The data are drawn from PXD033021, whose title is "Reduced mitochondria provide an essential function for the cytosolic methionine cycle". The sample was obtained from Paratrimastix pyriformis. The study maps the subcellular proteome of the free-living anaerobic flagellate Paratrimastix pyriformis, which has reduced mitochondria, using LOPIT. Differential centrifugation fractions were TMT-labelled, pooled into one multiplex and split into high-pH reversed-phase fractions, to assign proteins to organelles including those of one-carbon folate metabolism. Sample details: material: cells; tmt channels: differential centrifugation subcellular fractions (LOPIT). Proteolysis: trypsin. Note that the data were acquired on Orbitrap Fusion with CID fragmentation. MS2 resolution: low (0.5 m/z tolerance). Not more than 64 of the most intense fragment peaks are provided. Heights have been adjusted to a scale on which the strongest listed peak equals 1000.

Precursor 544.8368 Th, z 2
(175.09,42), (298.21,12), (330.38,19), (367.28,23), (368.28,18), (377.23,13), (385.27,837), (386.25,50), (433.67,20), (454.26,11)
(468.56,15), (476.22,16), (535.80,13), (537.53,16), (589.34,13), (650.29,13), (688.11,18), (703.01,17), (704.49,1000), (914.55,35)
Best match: [+229.1629]-FVLDPIR, 99%
Modifications: a TMT 6/10/11-plex tag on the N-terminus; Elemental formula: C49[13C]4H86N11[15N]O12; Intensity explained: 91%; From protein: Ribosome biogenesis protein BRX1 (PAPYR_2940, A0ABQ8USL6); Species: Paratrimastix pyriformis; Measured neutral mass: 1087.659 Da; Residues whose order the peaks leave open: V2-L3, P5-I6
Annotation:
(175.09,42) = y1, (298.21,12) = ?, (330.38,19) = ?, (367.28,23) = y3-H2O, (368.28,18) = ?, (377.23,13) = b1, (385.27,837) = y3, (386.25,50) = y3 M+1, (433.67,20) = ?, (454.26,11) = ?
(468.56,15) = ?, (476.22,16) = ?, (535.80,13) = ?, (537.53,16) = ?, (589.34,13) = b3, (650.29,13) = ?, (688.11,18) = ?, (703.01,17) = ?, (704.49,1000) = b4, (914.55,35) = b6